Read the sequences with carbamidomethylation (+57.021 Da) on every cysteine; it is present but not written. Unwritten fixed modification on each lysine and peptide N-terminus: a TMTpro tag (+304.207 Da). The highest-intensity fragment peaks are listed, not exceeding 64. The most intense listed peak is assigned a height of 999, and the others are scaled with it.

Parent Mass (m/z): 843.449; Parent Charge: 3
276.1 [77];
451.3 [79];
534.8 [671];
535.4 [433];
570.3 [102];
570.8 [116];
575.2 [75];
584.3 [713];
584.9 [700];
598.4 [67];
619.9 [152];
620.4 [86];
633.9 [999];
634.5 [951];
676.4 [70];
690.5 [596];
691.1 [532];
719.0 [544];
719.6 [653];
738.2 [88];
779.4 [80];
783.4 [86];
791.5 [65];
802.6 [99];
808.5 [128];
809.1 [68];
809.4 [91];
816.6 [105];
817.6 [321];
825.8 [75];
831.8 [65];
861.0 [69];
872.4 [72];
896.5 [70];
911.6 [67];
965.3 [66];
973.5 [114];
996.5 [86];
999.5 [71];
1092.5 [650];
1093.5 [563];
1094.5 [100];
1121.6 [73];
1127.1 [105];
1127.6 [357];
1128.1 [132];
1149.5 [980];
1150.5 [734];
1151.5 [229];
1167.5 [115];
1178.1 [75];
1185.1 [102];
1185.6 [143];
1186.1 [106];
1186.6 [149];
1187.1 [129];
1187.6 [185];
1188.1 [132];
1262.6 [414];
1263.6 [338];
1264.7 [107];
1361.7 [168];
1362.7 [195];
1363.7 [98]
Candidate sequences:
#1 LILGDHDVVLGPGEAAEFDTR, probability 99%
Molecular formula: C106[13C]7H179N27[15N]2O36
Share of listed intensity explained: 53%
Cleavages seen: 11 of 20
From protein: Cys-tRNA(Pro) deacylase YbaK (KY5_0789c, A0A291Q2U1)
Observed mass: 2527.325 Da
Order not shown by the fragments: L1-I2, L3-D5, H6-D7, P12-A15, A16-E17, F18-D19
Fragment assignments: 633.9 = b9++, 1149.5 = y11, 1150.5 = y11 isotope, 584.3 = b8++, 534.8 = b7++, 1092.5 = y10, 690.5 = b10++, 1093.5 = y10 isotope, 719.0 = b11++, 1262.6 = y12, 1263.6 = y12 isotope, 1361.7 = y13, 1167.5 = b8, 816.6 = b5, 1127.1 = b19++, 738.2 = y6, 996.5 = b17++, 779.4 = y15-H2O++, 276.1 = y2, 1178.1 = b20++, 575.2 = y11++, 999.5 = y19++, 896.5 = b15++, 791.5 = y7-H2O

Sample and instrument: Source species: Streptomyces formicae. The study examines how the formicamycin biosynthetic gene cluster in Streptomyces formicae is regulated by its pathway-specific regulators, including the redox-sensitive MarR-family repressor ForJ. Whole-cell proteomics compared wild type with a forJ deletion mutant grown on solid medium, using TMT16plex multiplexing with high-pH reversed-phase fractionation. The proteins had been digested by trypsin. The measurements used Orbitrap Eclipse as the mass spectrometer and CID for fragmentation. MS2 resolution: low (0.5 m/z tolerance).